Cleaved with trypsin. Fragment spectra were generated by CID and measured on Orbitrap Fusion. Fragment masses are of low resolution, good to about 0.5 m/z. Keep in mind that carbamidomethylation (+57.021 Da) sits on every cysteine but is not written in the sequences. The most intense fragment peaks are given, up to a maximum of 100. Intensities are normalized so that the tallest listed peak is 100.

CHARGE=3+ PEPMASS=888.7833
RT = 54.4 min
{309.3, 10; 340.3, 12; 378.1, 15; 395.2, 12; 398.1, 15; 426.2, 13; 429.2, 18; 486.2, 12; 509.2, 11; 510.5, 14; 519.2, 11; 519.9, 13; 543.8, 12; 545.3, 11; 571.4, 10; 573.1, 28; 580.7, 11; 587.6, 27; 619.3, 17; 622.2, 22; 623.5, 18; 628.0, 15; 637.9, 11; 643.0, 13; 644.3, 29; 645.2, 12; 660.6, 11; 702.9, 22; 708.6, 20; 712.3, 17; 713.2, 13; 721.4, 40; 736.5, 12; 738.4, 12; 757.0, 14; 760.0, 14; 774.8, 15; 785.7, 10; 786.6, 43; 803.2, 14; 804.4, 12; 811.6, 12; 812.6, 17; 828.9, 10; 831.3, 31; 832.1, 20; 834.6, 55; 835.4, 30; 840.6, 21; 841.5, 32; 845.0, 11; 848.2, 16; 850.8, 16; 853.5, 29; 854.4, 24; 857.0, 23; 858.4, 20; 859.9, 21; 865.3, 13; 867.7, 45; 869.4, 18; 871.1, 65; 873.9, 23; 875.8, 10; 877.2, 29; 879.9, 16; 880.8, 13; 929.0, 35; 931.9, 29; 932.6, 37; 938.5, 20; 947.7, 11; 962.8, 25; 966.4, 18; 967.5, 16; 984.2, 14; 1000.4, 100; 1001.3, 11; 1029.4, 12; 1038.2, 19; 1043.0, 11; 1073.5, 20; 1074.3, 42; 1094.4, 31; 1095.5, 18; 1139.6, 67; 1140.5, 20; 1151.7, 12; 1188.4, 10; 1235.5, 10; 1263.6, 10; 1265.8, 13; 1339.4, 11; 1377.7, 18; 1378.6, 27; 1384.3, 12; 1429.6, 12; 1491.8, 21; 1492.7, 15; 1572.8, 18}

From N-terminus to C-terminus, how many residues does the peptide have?
23 residues in total.

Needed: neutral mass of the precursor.
2663.328 Da, calculated as (m/z − 1.00728) × 3.

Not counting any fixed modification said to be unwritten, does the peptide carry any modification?
No modification to report.

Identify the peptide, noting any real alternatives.
SSNVMFHYQPADNPNKIVNLGYR
Reliability: 99%
Other possibilities: nothing close

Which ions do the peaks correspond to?
395.2 (y3), 622.2 (y5), 721.4 (y6), 834.6 (y7), 962.8 (y8), 644.3 (y11++), 931.9 (y16++), 1000.4 (y17++), 519.2 (b5), 966.4 (b8), 1094.4 (b9), 1377.7 (b12), 1491.8 (b13), 835.4 (y7 iso1), 1095.5 (b9 iso1), 1492.7 (b13 iso1)

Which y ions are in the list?
y3, y5, y6, y7, y8, y11, y16 and y17.